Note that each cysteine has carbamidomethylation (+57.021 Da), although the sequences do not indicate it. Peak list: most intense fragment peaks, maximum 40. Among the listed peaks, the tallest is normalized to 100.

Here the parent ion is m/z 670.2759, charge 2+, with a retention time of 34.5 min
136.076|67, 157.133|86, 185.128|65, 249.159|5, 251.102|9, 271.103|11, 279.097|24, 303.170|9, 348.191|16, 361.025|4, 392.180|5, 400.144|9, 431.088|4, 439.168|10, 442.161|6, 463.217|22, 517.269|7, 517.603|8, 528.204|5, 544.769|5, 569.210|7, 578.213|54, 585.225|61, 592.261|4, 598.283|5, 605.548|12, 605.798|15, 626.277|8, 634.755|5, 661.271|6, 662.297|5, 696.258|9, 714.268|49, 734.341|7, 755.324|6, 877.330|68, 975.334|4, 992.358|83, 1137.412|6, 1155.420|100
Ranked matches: {"ALYDYEGQEHD": 0.99}
Modifications: none | Bonds covered: 9 of 10 | Protein: Protein kinase C and casein kinase substrate in neurons protein 2 (PACSIN2, Q9UNF0) | Species: Homo sapiens | Precursor neutral mass: 1338.537 Da | Residues the ladder does not order: H10-D11
Fragment matches: 136.076 (imm(Y)) | 157.133 (a2) | 185.128 (b2) | 251.102 (internal YD-CO) | 271.103 (y2) | 279.097 (internal YD) | 348.191 (b3) | 392.180 (internal LYD) | 400.144 (y3) | 439.168 (y7++) | 442.161 (internal YDY) | 463.217 (b4) | 528.204 (y4) | 569.210 (y9-H2O++) | 578.213 (y9++) | 585.225 (y5) | 598.283 (a5) | 626.277 (b5) | 634.755 (y10++) | 661.271 (precursor-H2O++) | 696.258 (y6-H2O) | 714.268 (y6) | 755.324 (b6) | 877.330 (y7) | 975.334 (y8-NH3) | 992.358 (y8) | 1137.412 (y9-H2O) | 1155.420 (y9)

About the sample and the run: Derived from Homo sapiens. Tandem mass spectra were obtained by HCD.